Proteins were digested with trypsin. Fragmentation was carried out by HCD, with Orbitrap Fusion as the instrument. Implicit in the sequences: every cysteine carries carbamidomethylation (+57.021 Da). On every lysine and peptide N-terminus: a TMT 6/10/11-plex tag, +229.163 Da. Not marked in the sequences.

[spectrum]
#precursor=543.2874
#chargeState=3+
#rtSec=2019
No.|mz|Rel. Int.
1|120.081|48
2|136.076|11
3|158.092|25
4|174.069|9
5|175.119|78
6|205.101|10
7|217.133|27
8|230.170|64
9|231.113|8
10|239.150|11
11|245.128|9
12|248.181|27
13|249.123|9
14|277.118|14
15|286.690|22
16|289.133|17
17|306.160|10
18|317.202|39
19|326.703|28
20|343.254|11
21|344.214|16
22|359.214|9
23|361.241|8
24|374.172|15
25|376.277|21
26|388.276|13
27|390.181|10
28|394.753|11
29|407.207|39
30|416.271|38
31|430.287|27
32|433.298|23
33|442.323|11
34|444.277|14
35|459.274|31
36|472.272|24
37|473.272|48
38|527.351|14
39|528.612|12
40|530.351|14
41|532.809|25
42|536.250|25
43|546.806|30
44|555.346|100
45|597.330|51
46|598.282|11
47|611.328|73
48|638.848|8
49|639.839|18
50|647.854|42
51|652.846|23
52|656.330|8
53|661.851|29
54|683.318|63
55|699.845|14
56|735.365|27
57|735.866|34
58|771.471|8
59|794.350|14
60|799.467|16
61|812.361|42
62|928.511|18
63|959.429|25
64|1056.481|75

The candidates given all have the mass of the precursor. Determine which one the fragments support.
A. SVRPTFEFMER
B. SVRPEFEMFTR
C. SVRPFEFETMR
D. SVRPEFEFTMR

SVRPFEFETMR (C). Matching b and y ions: 9 for A, 9 for B, 16 for C and 13 for D.

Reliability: 0.99
Peak labels:
175.119,y(1)
306.160,y(2)
407.207,y(3)
536.250,y(4)
683.318,y(5)
812.361,y(6)
959.429,y(7)
1056.481,y(8)
656.330,y(10)^2
317.202,b(1)
416.271,b(2)
286.690,b(3)^2
473.272,b(6)^2
546.806,b(7)^2
611.328,b(8)^2
661.851,b(9)^2
158.092,y(1)-NH3
289.133,y(2)-NH3
390.181,y(3)-NH3
794.350,y(6)-H2O
598.282,y(9)-NH3^2
555.346,b(3)-NH3
326.703,b(4)-NH3^2
799.467,b(5)-NH3
928.511,b(6)-NH3
652.846,b(9)-H2O^2
388.276,a(2)
217.133,int PF-CO
245.128,int PF
249.123,int FE-CO
277.118,int FE
374.172,int PFE
120.081,F immonium
230.170,intact tag